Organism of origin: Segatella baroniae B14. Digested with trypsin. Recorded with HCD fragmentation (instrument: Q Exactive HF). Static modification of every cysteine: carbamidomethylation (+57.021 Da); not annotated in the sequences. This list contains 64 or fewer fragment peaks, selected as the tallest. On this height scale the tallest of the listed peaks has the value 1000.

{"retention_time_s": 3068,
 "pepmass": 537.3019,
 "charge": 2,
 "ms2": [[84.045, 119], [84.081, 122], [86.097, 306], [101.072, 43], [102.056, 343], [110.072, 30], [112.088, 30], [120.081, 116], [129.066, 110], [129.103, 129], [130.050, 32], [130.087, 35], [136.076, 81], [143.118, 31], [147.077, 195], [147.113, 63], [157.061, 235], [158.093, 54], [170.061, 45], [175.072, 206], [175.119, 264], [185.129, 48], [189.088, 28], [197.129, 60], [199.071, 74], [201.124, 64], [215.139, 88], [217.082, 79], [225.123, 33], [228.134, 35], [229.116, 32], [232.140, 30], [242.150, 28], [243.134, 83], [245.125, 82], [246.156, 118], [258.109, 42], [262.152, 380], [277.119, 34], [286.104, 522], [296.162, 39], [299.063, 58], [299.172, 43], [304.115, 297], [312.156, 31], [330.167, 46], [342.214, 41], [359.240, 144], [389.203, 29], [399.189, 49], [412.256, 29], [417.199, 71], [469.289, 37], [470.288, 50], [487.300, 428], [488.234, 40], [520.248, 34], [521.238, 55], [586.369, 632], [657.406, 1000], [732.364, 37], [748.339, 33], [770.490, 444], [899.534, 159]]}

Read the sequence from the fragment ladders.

With a charge of 2+, the precursor at m/z 537.3019 amounts to 1072.589 Da as a neutral molecule.

y-ion ladder, read starting at the C-terminus, from H2O plus a proton (19.018):
y1 175.119: +156.101 = R
y2 246.156: +71.037 = A
y3 359.240: +113.084 = L/I
y4 487.300: +128.060 = Q
y5 586.369: +99.069 = V
y6 657.406: +71.037 = A
y7 770.490: +113.084 = L/I
y8 899.534: +129.044 = E
Last y ion to MH+: 174.06 = a mass that would fit S + S

b ladder, read from the N-terminal end, beginning with a proton (1.007):
b2 175.072: +174.065 = a mass that would fit S + S
b3 304.115: +129.043 = E
b4 417.199: +113.084 = L/I
b5 488.234: +71.035 = A

Together the steps give [174.065]ELAVQLAR, with each open stretch written as its mass. Any L could be I.

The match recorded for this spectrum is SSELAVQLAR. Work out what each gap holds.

- SS: calculated 174.064, observed 174.065
Peptide mass: 1072.588 Da (calculated).

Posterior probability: 99%
Fragment annotation: y1+ = 175.119, y2+ = 246.156, y3+ = 359.240, y4+ = 487.300, y5+ = 586.369, y6+ = 657.406, y7+ = 770.490, y8+ = 899.534, b2+ = 175.072, b3+ = 304.115, b4+ = 417.199, b5+ = 488.234, y1-NH3+ = 158.093, y3-NH3+ = 342.214, y4-H2O+ = 469.289, b2-H2O+ = 157.061, b3-H2O+ = 286.104, b4-H2O+ = 399.189, a2+ = 147.077, a4+ = 389.203, int. LA = 185.129, int. SE-CO = 189.088, int. SE-H2O = 199.071, int. EL-CO = 215.139, int. SE = 217.082, int. EL-H2O = 225.123, int. VQ = 228.134, int. QL = 242.150, int. EL = 243.134, int. AVQ = 299.172, int. SEL-H2O = 312.156, int. SEL = 330.167, int. LAVQ = 412.256, E-H2O immonium = 84.045, L/I immonium = 86.097, Q immonium = 101.072, E immonium = 102.056, R-NH3 immonium = 112.088